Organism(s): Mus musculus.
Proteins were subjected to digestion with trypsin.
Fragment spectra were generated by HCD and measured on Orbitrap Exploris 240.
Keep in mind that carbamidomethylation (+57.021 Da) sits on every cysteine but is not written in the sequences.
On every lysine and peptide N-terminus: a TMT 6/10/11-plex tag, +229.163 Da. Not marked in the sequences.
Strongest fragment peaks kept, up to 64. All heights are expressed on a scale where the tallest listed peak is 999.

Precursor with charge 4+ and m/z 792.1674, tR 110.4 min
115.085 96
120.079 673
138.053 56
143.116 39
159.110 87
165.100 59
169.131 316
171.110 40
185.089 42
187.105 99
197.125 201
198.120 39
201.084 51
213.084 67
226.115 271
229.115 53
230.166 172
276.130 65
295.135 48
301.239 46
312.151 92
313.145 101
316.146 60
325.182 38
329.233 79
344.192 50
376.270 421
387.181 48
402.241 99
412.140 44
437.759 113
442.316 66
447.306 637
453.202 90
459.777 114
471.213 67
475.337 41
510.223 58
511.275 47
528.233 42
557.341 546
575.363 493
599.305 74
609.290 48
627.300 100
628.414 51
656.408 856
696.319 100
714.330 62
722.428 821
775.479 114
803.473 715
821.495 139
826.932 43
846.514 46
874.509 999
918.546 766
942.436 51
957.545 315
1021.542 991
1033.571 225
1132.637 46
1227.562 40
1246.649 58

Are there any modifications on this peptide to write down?
Yes, this peptide carries oxidation on M7.

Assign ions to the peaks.
120.079 -> imm. F; 143.116 -> internal-AV-CO; 159.110 -> internal-VS-CO; 169.131 -> internal-PV-CO; 171.110 -> internal-AV; 185.089 -> internal-DP-CO; 187.105 -> internal-VS; 197.125 -> internal-PV; 198.120 -> internal-PQ-CO; 201.084 -> internal-EA; 213.084 -> internal-DP; 226.115 -> internal-PQ; 229.115 -> internal-ID; 230.166 -> tag ion; 276.130 -> internal-FQ; 295.135 -> internal-PQS-H2O; 301.239 -> a1; 312.151 -> internal-VDP; 313.145 -> internal-PQS; 316.146 -> internal-SVE; 329.233 -> b1; 344.192 -> internal-PVF; 376.270 -> y1; 387.181 -> internal-SVEA; 442.316 -> b2; 447.306 -> y2; 459.777 -> y6++; 471.213 -> internal-PQSGT; 528.233 -> internal-PQSGTG; 557.341 -> b3; 575.363 -> y3; 628.414 -> a4; 656.408 -> b4; 722.428 -> y4; 775.479 -> a5; 803.473 -> b5; 821.495 -> y5; 846.514 -> a6; 874.509 -> b6; 918.546 -> y6; 957.545 -> b7-CH4SO; 1021.542 -> b7; 1033.571 -> y7; 1132.637 -> y8; 1246.649 -> b9

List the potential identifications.
  VIDVFAM(ox)PQSGTGVSVEAVDPVFQAK - 99%

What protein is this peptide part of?
26S proteasome non-ATPase regulatory subunit 14 (Psmd14, O35593), residues 69 to 94.

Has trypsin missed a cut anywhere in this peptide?
None.

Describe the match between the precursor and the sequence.
The error is -13.5 ppm relative to the theoretical m/z of 792.1781.